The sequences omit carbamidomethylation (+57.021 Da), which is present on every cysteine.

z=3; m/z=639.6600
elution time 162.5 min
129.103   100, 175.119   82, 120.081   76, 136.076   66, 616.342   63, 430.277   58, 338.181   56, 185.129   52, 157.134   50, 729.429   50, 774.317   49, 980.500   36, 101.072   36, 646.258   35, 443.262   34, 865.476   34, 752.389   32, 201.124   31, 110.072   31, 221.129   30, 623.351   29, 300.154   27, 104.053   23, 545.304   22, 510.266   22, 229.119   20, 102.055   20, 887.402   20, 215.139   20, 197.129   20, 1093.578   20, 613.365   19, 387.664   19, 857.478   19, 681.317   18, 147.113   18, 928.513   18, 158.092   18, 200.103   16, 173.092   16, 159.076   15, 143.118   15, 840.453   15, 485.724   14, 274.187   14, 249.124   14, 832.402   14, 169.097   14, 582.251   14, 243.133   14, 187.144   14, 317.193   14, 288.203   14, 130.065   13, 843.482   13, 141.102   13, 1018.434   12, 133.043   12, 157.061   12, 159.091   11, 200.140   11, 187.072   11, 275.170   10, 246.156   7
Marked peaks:
ion	m/z
y1 +R	175.119
y2 +A	246.156
y3 +A	317.193
y4 +L	430.277
y5 +D	545.304
y6 +A	616.342
y7 +L	729.429
y8 +Q	857.478
y9 +A	928.513
b5	646.258
b6 +Q	774.317
b6++	387.664
b7 +L	887.402
y1-NH3	158.092
y8-NH3	840.453
b8-H2O++	485.724
a1	133.043
int. LAD	300.154
Q immonium	101.072
Candidate: CDRVDQLTAQLADLAAR picked at isotope +1 [90%]
Modifications: only the fixed ones | Formula: C78H134N26O28S | Monoisotopic mass: 1914.9582 Da | From protein: Vinculin (VCL, P18206) | Position in protein: 545-561 | Taxon: Homo sapiens | Precursor neutral mass: 1915.958 Da (M+1 peak)

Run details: The sample was prepared from Homo sapiens. Sample details: material: peripheral blood mononuclear cells; treatment: inflammatory stimulation plus dexamethasone; extract: nuclear proteins; method: Q Exactive LC-MS/MS. Protein digestion was performed with trypsin. Fragmentation | HCD.